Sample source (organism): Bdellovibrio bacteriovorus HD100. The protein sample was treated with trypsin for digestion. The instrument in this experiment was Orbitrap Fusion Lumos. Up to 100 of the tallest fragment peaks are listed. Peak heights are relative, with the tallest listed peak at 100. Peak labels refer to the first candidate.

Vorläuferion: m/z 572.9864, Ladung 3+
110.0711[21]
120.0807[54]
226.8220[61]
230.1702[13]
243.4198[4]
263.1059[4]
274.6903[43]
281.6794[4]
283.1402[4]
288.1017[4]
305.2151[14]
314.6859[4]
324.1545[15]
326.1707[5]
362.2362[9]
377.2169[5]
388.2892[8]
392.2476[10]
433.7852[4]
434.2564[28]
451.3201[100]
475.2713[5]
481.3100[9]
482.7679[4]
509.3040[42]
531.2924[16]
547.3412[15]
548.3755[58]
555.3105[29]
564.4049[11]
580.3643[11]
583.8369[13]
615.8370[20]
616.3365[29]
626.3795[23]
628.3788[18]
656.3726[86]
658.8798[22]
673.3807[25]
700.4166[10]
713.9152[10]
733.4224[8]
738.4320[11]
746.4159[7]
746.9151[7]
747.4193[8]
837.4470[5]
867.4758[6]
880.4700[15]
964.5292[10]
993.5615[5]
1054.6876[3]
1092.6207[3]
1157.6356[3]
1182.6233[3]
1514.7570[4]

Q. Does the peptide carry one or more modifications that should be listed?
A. Yes, this peptide carries a TMTpro tag on the N-terminus and a TMTpro tag on K10.

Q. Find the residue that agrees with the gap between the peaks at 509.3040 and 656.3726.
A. The spacing of 147.0686 matches phenylalanine (F), whose residue mass is 147.0684.

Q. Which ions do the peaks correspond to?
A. 451.32 y1 | 656.37 b3 | 120.08 immonium F | 509.30 b2 | 628.38 a3 | 531.29 y7++ | 324.15 internal-PPE | 305.22 cleaved tag | 580.36 y2 | 738.43 y4 | 964.53 y6 | 481.31 a2 | 362.24 b1 | 867.48 y5 | 281.68 y2-H2O++ | 482.77 y6++

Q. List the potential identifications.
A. {"[TMTpro]-GFFPPEASEK[TMTpro]": "99%"}

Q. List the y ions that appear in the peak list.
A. y1, y2, y4, y5, y6 and y7.

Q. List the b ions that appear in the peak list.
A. b1, b2 and b3.

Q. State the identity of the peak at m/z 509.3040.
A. The signal at m/z 509.3040 is annotated b2: the first 2 residues (GF), charge 1+.

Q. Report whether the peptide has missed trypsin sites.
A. None present.